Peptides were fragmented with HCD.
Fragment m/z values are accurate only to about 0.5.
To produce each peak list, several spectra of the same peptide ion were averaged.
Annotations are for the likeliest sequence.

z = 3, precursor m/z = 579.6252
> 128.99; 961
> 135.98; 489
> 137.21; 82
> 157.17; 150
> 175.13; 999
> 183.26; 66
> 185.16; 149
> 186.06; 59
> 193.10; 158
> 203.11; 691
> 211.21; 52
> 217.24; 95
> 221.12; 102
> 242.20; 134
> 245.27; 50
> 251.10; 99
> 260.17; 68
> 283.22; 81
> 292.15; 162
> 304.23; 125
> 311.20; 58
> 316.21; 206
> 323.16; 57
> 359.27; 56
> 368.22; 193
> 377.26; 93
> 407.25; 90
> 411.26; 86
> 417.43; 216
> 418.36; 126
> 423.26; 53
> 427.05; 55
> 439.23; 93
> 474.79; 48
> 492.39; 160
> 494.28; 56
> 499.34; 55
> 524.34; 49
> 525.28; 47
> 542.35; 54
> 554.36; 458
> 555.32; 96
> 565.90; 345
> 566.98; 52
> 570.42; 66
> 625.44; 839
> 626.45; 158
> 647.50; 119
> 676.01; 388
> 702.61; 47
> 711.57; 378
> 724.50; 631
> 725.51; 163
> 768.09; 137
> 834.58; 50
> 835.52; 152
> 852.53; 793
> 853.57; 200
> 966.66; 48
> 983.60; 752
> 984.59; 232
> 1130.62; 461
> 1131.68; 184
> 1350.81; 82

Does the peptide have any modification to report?
No, nothing to report.

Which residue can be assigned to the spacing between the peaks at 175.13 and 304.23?
Gap 129.10: glutamate (E), residue mass 129.04.

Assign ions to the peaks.
175.13 y1 | 304.23 y2 | 417.43 y3 | 554.36 y4 | 625.44 y5 | 724.50 y6 | 852.53 y7 | 427.05 y7++ | 983.60 y8 | 492.39 y8++ | 1130.62 y9 | 565.90 y9++ | 647.50 y10++ | 1350.81 y11 | 676.01 y11++ | 711.57 y12++ | 474.79 y12+++ | 768.09 y13++ | 203.11 b2 | 316.21 b3 | 157.17 y1-H2O | 834.58 y7-H2O | 835.52 y7-NH3 | 702.61 y12-H2O++ | 185.16 b2-H2O | 359.27 a4 | 135.98 imm. Y | 555.32 y4 M+1 | 626.45 y5 M+1 | 725.51 y6 M+1 | 853.57 y7 M+1 | 984.59 y8 M+1 | 1131.68 y9 M+1

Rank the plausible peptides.
* AMLAGYFMQVAHLER (99%)

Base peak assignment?
Identity of m/z 175.13: y1 - the last residue (R), charge 1+.

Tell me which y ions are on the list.
y1, y2, y3, y4, y5, y6, y7, y8, y9, y10, y11, y12 and y13.

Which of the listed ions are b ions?
b2 and b3.